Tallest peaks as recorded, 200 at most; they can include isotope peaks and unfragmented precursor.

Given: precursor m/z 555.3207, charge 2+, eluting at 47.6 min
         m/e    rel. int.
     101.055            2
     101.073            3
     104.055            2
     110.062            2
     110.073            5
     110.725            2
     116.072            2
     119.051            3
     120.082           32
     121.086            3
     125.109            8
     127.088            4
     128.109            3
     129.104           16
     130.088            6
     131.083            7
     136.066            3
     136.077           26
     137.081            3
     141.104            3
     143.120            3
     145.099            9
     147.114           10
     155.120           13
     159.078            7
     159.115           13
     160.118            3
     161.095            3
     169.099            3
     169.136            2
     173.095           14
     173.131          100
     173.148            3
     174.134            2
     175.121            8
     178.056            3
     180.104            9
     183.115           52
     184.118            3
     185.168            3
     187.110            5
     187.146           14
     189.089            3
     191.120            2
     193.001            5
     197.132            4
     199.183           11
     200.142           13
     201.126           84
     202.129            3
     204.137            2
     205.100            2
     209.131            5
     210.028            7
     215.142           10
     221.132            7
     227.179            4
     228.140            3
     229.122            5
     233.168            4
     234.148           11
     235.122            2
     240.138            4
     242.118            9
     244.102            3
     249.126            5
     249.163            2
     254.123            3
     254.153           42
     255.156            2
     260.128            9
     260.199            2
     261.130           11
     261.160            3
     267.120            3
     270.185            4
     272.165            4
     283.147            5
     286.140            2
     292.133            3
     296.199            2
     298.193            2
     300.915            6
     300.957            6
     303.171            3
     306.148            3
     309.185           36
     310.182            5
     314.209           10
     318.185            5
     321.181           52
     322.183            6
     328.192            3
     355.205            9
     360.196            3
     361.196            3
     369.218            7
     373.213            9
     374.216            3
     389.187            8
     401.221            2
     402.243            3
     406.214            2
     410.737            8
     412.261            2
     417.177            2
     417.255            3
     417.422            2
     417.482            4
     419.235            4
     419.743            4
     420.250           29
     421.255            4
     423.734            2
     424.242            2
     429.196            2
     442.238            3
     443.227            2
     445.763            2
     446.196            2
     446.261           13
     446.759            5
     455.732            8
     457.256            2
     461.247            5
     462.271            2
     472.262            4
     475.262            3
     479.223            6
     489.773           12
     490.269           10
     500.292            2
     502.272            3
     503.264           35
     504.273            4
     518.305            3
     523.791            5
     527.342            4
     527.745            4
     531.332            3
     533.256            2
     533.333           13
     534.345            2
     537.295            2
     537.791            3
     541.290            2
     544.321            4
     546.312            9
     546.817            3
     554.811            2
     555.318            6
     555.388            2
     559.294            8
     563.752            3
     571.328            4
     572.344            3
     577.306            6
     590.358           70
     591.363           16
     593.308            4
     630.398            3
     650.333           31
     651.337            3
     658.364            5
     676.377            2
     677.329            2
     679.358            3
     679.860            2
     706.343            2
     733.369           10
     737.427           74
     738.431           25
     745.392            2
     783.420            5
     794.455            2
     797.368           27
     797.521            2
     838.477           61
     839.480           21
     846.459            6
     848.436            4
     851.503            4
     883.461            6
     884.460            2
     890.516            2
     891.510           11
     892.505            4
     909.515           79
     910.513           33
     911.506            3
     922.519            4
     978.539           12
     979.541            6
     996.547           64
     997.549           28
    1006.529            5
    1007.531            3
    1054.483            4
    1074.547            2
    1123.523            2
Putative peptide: LSATFGLVSSK, near certain
Formula: C50H84N12O16 | Bonds covered: 10 of 10 | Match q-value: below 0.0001 | Residues the ladder does not order: none
Ions assigned: y1+ +K = 147.11; y2+ +S = 234.15; y3+ +S = 321.18; y4+ +V = 420.25; y5+ +L = 533.33; y6+ +G = 590.36; y7+ +F = 737.43; y7++ = 369.22; y8+ +T = 838.48; y8++ = 419.74; y9+ +A = 909.52; y10+ +S = 996.55; b2+ +LS = 201.13; b3+ +A = 272.17; b4+ +T = 373.21; b6+ +FG = 577.31; y1-H2O+ = 129.10; y1-NH3+ = 130.09; y3-H2O+ = 303.17; y4-H2O+ = 402.24; y6-H2O+ = 572.34; y8-H2O++ = 410.74; y9-H2O+ = 891.51; y9-H2O++ = 446.26; y10-H2O+ = 978.54; y10-H2O++ = 489.77; b2-H2O+ = 183.12; b3-H2O+ = 254.15; b4-H2O+ = 355.21; b5-H2O+ = 502.27; b6-H2O+ = 559.29; a2+ = 173.13; parent-H2O++ = 546.31; parent++ = 555.32; int. SA-CO = 131.08; int. AT-CO = 145.10; int. SA = 159.08; int. VS-CO = 159.12; int. VS-H2O = 169.10; int. AT = 173.10; int. VS = 187.11; int. FG = 205.10; int. TF-CO = 221.13; int. SAT-H2O = 242.12; int. TF = 249.13; int. SAT = 260.13; int. GLV = 270.19; int. TFG = 306.15; int. FGL = 318.19; int. FGLV = 417.26; int. TFGL = 419.24; F immonium = 120.08; F immonium 13C = 121.09; int. VS-CO 13C = 160.12; a2+ 13C = 174.13; b2-H2O+ 13C = 184.12; b2+ 13C = 202.13; b3-H2O+ 13C = 255.16; y3+ 13C = 322.18; b4+ 13C = 374.22; y4+ 13C = 421.26; y9-H2O++ 13C = 446.76; y10-H2O++ 13C = 490.27; parent-H2O++ 13C = 546.82; y6+ 13C = 591.36; y7+ 13C = 738.43; y8+ 13C = 839.48; y9-H2O+ 13C = 892.51; y9+ 13C = 910.51; y10-H2O+ 13C = 979.54; y10+ 13C = 997.55

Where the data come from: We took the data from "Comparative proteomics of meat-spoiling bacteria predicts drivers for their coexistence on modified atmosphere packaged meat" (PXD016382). Sample conditions: material: bacterial cells; medium: meat simulation medium; time: exponential growth phase. Protein cleavage by trypsin. Fragmentation by HCD; spectra measured on Q Exactive HF-X.